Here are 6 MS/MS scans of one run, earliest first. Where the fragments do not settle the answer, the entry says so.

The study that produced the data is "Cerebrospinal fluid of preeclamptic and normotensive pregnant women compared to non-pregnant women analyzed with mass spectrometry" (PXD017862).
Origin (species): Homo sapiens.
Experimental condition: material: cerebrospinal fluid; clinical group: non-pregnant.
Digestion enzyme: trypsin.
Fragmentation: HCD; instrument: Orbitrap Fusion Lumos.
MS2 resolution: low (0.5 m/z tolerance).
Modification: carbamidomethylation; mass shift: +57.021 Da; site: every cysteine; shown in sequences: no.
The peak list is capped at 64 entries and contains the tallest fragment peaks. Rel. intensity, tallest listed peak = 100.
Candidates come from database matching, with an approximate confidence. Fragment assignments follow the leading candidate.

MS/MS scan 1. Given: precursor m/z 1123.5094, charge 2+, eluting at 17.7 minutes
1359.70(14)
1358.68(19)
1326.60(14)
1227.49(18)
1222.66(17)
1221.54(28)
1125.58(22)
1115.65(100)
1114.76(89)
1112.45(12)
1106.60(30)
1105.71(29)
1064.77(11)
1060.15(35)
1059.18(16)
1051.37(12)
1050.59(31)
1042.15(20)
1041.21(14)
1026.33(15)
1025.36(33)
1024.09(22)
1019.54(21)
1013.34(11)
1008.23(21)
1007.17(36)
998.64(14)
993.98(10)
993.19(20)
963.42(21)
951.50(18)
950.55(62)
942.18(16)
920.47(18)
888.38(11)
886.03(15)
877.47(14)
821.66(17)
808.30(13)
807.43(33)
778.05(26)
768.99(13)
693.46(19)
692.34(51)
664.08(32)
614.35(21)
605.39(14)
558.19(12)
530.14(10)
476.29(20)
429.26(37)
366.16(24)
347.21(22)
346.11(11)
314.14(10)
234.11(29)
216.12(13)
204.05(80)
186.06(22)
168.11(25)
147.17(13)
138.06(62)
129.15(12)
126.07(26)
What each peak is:
147.17	y1
234.11	y2
347.21	y3
476.29	y4
605.39	y5
692.34	y6
807.43	y7
920.47	y8
1019.54	y9
1221.54	y11
1358.68	y12
1024.09	y18^2+
314.14	b3
429.26	b4
558.19	b5
888.38	b8
1025.36	b9
1112.45	b10
1227.49	b11
614.35	b11^2+
1326.60	b12
664.08	b12^2+
778.05	b14^2+
886.03	b16^2+
950.55	b17^2+
1007.17	b18^2+
129.15	y1-18
216.12	y2-18
1050.59	b19^2+ or y19-18^2+
1114.76	prec-18^2+
693.46	y6 iso1
808.30	y7 iso1
1026.33	b9 iso1
1222.66	y11 iso1
1359.70	y12 iso1
Call: KANDESNEHSDVIDSQ[+0.9840]ELSK (98%)

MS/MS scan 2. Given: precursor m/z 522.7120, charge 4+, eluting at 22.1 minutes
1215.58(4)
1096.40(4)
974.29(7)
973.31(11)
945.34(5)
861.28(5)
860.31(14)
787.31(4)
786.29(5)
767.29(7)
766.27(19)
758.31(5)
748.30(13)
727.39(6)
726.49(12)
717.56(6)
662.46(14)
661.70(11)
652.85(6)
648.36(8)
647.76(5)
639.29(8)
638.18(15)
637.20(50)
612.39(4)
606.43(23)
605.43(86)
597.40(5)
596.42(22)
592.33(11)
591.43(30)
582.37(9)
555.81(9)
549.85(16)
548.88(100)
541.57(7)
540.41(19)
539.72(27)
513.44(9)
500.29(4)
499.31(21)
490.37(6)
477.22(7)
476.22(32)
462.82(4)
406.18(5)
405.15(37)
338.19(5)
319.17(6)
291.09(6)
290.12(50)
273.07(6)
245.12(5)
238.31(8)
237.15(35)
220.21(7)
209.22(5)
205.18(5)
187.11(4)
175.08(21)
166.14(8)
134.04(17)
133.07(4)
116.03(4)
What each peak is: none
Call: no confident match

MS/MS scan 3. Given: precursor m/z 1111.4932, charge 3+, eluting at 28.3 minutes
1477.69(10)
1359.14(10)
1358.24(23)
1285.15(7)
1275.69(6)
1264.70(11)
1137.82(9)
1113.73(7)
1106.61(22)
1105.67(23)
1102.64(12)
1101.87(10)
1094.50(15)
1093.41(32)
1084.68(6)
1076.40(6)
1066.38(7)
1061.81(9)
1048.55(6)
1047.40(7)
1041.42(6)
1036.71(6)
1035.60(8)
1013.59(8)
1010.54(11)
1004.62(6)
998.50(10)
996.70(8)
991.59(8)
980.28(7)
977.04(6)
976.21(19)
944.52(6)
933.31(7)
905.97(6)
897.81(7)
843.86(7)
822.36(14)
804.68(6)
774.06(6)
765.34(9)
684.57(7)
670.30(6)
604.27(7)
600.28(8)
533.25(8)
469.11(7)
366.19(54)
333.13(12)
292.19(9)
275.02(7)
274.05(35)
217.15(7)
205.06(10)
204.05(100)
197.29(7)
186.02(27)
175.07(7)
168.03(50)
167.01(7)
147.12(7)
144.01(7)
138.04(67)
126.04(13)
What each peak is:
333.13	y3
167.01	y3^2+
533.25	y5
604.27	y6
822.36	y8
1035.60	y10
976.21	y18^2+
1358.24	y25^2+
905.97	y25^3+
991.59	y28^3+
1010.54	y29^3+
175.07	b2
933.31	b18^2+
1041.42	b20^2+
1477.69	y28-18^2+
600.28	b7-18
1036.71	y10 iso1
Call: SSQ[+0.9840]GGSLPSEEKGHPQEESEESNVSMASLGEK (55%); alternatively SSQGGSLPSEEKGHPQ[+0.9840]EESEESNVSMASLGEK (20%); alternatively anything else (25%)

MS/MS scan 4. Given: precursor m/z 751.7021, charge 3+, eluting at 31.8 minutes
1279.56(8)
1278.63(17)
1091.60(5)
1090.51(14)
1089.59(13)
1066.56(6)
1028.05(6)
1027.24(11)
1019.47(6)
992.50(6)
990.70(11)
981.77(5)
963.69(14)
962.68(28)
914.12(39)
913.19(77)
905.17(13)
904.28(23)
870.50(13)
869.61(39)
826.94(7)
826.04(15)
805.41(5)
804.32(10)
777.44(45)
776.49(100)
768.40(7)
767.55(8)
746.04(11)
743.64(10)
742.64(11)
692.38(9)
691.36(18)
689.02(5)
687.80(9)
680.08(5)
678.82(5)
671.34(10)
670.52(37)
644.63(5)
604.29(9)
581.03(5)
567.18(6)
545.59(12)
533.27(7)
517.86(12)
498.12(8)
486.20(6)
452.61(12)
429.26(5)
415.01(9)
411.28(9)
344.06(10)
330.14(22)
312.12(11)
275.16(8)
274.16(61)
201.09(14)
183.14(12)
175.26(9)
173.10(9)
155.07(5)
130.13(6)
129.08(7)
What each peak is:
175.26	y1
274.16	y2
486.20	y4
1089.59	y9
670.52	y11^2+
776.49	y13^2+
826.04	y14^2+
869.61	y15^2+
913.19	y16^2+
962.68	y17^2+
1027.24	y18^2+
201.09	b2
330.14	b3
429.26	b4
990.70	b18^2+
767.55	y13-18^2+
183.14	b2-18
312.12	b3-18
411.28	b4-18
173.10	a2
746.04	prec-18^3+
Call: Q[+0.9840]AEVSSVPDHLTSCVRPDVR (90%)

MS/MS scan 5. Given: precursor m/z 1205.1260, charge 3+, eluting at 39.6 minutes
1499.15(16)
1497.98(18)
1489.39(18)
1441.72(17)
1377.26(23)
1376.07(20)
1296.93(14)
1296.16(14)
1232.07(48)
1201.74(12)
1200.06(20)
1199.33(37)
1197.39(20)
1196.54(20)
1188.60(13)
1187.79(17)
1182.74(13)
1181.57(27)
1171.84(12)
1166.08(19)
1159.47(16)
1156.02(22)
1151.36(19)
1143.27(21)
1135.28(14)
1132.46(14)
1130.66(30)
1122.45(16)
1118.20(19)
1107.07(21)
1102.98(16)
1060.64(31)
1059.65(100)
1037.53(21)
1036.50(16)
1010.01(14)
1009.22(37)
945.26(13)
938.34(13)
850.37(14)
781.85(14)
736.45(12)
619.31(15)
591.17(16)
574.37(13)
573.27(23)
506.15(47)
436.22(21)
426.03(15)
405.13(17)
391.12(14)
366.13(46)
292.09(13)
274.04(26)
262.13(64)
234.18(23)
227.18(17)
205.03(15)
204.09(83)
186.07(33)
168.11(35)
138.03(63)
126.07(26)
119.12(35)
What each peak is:
436.22	y4
573.27	y5
736.45	y6
850.37	y7
426.03	y7^2+
1036.50	y8
1196.54	y9
1009.22	y15^2+
1130.66	y17^2+
1296.16	y20^2+
1376.07	y21^2+
1497.98	y23^2+
262.13	b2
391.12	b3
506.15	b4
619.31	b5
1151.36	b9
1143.27	b18^2+
1200.06	b19-18^2+
234.18	a2
Call: TCQ[+0.9840]DINECETTNECREDEMCWNYHGGFR as its M+1 isotope (65%); alternatively TCQ[+0.9840]DINECETTNECR[+0.9840]EDEMCWNYHGGFR (10%); alternatively TCQ[+0.9840]DINECETTN[+0.9840]ECREDEMCWNYHGGFR (10%); alternatively anything else (15%)

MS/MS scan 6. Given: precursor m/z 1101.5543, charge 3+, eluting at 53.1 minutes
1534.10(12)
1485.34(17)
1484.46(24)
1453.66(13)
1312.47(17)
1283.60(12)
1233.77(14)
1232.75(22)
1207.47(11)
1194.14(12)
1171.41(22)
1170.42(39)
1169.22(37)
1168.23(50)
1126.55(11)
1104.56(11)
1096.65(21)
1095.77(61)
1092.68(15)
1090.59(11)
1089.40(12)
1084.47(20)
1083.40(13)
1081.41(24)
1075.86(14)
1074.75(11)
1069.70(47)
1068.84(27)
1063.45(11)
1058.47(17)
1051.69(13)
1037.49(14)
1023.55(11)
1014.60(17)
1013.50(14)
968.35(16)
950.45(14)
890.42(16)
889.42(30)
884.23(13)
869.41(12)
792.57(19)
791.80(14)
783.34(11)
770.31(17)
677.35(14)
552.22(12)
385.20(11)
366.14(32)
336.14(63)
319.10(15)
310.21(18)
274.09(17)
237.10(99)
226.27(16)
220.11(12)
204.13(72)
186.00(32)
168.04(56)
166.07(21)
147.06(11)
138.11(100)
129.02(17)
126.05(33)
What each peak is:
147.06	y1
319.10	y3
889.42	y9
1170.42	y12
783.34	y16^2+
1168.23	y23^2+
1232.75	y24^2+
1484.46	y29^2+
1068.84	y31^3+
237.10	b2
336.14	b3
552.22	b5
968.35	b9
869.41	b16^2+
1207.47	b23^2+
129.02	y1-18
950.45	b9-18
1037.49	a10
1058.47	b20-17^2+ or b20-18^2+
1534.10	y30^2+ or b30-18^2+
1095.77	prec-18^3+
890.42	y9 iso1
1171.41	y12 iso1
Call: VHVSEEGTEPEAMLQ[+0.9840]VLGPKPALPAGTEDTAK (75%); alternatively anything else (25%)